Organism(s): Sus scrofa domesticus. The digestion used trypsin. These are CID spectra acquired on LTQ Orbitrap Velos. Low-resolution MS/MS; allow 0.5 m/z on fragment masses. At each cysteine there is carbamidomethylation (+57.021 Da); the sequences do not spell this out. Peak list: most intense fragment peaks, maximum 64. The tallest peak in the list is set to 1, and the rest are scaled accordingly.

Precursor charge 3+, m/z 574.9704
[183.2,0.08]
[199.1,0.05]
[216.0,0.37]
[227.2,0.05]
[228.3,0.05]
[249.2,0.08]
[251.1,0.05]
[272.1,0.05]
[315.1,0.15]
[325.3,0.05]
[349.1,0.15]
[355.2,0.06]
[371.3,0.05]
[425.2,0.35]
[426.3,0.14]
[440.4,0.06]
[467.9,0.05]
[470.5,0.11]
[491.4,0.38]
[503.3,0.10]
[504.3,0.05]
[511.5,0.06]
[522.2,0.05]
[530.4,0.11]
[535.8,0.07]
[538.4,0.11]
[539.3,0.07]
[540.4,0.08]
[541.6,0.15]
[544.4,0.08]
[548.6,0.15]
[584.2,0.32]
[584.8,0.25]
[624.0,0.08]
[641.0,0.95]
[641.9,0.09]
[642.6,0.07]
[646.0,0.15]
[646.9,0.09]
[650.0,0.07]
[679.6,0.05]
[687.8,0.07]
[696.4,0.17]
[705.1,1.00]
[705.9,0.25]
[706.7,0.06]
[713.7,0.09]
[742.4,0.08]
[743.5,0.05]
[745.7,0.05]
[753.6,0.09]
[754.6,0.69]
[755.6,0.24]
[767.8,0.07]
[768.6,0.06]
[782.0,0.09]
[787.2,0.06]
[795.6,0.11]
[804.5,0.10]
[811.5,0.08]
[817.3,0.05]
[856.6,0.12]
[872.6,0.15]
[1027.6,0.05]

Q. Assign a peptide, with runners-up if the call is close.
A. TNVKLWGIDRDSYR - 0.99

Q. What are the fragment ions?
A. 705.1 is y11++, 641.0 is y10++, 754.6 is y12++, 491.4 is y8++, 216.0 is b2, 425.2 is y3, 584.2 is y9++, 696.4 is y5, 541.6 is y13+++, 315.1 is b3, 538.4 is b5-H2O, 470.5 is y11+++, 503.3 is y12+++, 742.4 is b6, 540.4 is y4, 650.0 is b11++, 743.5 is b6 iso1, 1027.6 is b9, 522.2 is y4-H2O, 199.1 is b2-NH3

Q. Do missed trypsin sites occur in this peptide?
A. 2 missed: after K4 and R10.

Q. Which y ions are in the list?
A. y3, y4, y5, y8, y9, y10, y11, y12 and y13.

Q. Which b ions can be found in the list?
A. b2, b3, b6, b9 and b11.